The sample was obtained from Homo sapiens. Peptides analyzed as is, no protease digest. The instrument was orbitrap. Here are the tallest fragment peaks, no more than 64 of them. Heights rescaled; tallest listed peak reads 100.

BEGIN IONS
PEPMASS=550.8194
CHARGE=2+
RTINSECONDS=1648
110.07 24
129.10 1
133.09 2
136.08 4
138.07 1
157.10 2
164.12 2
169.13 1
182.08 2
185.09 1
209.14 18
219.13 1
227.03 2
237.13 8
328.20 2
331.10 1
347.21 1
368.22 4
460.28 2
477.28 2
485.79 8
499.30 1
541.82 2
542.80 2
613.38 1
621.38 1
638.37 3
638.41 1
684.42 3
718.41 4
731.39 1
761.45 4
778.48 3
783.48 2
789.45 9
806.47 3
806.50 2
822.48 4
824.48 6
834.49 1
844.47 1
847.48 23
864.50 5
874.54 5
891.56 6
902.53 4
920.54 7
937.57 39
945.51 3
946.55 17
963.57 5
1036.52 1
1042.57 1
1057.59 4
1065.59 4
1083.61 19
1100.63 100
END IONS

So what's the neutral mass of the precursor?
1099.624 Da, from (m/z − 1.00728) × 2.

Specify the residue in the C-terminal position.
Tyrosine (Y).

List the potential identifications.
HVSRVRALY
Confidence: very strong
Close rivals: -

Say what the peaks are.
110.07: imm(H) | 136.08: imm(Y) | 182.08: y1 | 209.14: a2 | 237.13: b2 | 368.22: b6(2+) | 460.28: b8(2+) | 541.82: parent-H2O(2+) | 621.38: y5 | 718.41: b6-NH3 | 778.48: a7 | 789.45: b7-NH3 | 806.47: b7 | 847.48: y7-NH3 | 864.50: y7 | 902.53: b8-NH3 | 946.55: y8-NH3 | 963.57: y8 | 1100.63: parent
Probably co-isolated: RTIQRPVTM/2 at m/z 551.31, with 499.30: b4 | 731.39: y6 | 844.47: y7 | 945.51: y8